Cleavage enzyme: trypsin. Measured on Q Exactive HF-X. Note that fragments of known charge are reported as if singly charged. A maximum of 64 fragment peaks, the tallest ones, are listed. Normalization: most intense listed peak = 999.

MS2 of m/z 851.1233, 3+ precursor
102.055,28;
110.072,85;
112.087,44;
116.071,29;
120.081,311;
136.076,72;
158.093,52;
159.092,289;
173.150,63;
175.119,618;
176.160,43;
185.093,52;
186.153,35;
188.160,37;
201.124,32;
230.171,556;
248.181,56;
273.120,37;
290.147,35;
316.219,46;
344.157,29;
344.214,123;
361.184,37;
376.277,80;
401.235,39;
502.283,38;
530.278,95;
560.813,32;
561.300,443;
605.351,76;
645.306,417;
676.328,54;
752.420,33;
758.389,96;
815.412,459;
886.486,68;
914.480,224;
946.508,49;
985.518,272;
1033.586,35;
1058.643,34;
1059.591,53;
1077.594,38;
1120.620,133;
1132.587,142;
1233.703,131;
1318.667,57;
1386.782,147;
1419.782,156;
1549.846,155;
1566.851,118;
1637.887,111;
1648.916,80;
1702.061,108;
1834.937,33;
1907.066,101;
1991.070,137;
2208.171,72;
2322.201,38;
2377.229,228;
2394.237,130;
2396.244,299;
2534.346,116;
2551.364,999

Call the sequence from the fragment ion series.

Precursor m/z 851.1233 at 3+ works out to 2550.348 Da neutral mass.

y ions in order from the C-terminus, measured from water plus a proton (19.018):
y1 175.119: +156.101 = R
y2 290.147: +115.028 = D
y3 361.184: +71.037 = A
y5 561.300: +200.116 = possibly L/I + S, or T + V (order not shown)
y6 676.328: +115.028 = D
y7 1033.586: +357.258 = K(+229.16)
y8 1120.620: +87.034 = S
y9 1233.703: +113.083 = L/I
y10 1419.782: +186.079 = W
y11 1566.851: +147.069 = F
y12 1637.887: +71.036 = A
y(n) 1907.066: +269.179 = possibly L/I + R (order not shown)
y(n) 2208.171: +301.105 = possibly D + W (order not shown)
MH+ - last y ion: 343.18 = N with the terminal +229.16

From a start of one proton (1.007), the b ions read from the N-terminal end:
b1 344.214: +343.207 = N with the terminal +229.16
b2 401.235: +57.021 = G
b3 530.278: +129.043 = E
b4 645.306: +115.028 = D
b5 758.389: +113.083 = L/I
b6 815.412: +57.023 = G
b7 914.480: +99.068 = V
b8 985.518: +71.038 = A
b9 1132.587: +147.069 = F
b10 1318.667: +186.080 = W
b(n) 1991.070: +672.403 = an unread stretch

Result: [TMT6plex]-NGEDLGVAFWLSK[TMT6plex]D<200.116>ADR, incomplete where a mass is shown. L = Leu or Ile.

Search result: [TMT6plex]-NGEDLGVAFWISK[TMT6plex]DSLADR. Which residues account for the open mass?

200.116 = SL (calculated 200.116)
The peptide's calculated mass is 2550.348 Da.

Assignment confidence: 99%
Assignments: imm(E) = 102.06, imm(R-17) = 112.09, imm(F) = 120.08, y1-17 = 158.09, imm(W) = 159.09, y1 = 175.12, IS internal = 201.12, tag ion = 230.17, y2-17 = 273.12, y2 = 290.15, a1 = 316.22, y3-17 = 344.16, b1 = 344.21, y3 = 361.18, b2 = 401.24, a3 = 502.28, b3 = 530.28, y8^2 = 560.81, y5 = 561.30, b4 = 645.31, y6 = 676.33, b5 = 758.39, b6 = 815.41, a7 = 886.49, b7 = 914.48, b8 = 985.52, y7 = 1033.59, y8 = 1120.62, b9 = 1132.59, y9 = 1233.70, b10 = 1318.67, y10 = 1419.78, y11 = 1566.85, y12 = 1637.89, y15 = 1907.07, b14 = 1991.07, y18 = 2208.17, parent = 2551.36